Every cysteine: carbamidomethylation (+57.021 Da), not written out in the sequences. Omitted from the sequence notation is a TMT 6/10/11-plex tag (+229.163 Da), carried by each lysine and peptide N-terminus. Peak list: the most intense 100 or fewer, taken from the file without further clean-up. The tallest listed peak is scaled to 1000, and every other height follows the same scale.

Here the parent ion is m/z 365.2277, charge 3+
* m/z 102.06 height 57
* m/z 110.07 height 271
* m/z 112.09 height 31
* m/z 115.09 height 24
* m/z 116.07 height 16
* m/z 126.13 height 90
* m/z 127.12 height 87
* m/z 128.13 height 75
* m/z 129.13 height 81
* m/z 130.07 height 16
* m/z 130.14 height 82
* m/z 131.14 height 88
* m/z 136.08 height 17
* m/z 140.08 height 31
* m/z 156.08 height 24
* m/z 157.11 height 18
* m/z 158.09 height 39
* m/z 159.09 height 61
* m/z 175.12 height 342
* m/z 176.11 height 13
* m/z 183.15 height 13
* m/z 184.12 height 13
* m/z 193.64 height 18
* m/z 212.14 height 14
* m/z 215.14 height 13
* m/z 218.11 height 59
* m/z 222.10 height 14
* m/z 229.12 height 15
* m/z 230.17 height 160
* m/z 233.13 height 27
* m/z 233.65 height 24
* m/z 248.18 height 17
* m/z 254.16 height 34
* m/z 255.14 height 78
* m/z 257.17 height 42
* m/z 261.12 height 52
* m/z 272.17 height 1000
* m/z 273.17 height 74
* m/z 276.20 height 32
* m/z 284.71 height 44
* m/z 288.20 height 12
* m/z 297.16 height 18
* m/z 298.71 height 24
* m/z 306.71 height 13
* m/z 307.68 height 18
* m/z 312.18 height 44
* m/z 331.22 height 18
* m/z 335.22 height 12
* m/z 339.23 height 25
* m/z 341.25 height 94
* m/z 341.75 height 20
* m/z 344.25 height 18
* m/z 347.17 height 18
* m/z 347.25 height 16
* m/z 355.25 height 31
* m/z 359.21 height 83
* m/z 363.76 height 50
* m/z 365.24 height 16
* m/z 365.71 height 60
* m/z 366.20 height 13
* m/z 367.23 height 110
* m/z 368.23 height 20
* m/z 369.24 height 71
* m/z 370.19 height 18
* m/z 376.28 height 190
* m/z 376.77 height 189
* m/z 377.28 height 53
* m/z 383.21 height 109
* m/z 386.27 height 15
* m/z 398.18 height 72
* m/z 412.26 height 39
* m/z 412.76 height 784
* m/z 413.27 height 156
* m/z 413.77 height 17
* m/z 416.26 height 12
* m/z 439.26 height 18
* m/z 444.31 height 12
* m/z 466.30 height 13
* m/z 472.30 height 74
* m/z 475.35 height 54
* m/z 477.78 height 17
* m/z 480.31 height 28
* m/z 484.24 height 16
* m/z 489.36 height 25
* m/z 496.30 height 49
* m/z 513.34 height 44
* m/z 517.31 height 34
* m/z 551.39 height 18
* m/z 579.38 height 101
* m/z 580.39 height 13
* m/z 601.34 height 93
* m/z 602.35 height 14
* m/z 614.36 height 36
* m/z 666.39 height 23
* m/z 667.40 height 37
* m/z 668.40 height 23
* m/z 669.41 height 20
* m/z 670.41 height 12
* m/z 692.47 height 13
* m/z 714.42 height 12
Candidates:
1. HLPTQLR: firm, 98%
Modified residues: only the fixed ones; Error: +0.6 ppm; Matched intensity: 26%; Bonds covered: 6 of 6; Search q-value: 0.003; Residues whose order the peaks leave open: none
Peak labels:
175.12  y1
288.20  y2
416.26  y3
517.31  y4
614.36  y5
307.68  y5^2+
367.23  b1
184.12  b1^2+
480.31  b2
157.11  y1-18
158.09  y1-17
339.23  a1
110.07  Imm-H
112.09  Imm-R-17
230.17  tag ion
126.13  tag reporter
127.12  tag reporter
128.13  tag reporter
129.13  tag reporter
130.14  tag reporter
131.14  tag reporter
368.23  b1 M+1

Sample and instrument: The biological material was derived from Rattus norvegicus. Sample conditions: material: adenohypophysis; multiplexed conditions: negative control and GnRH (gonadorelin) treated. The digestion used trypsin. The mass spectrometer used was Q Exactive HF, with HCD as the fragmentation method.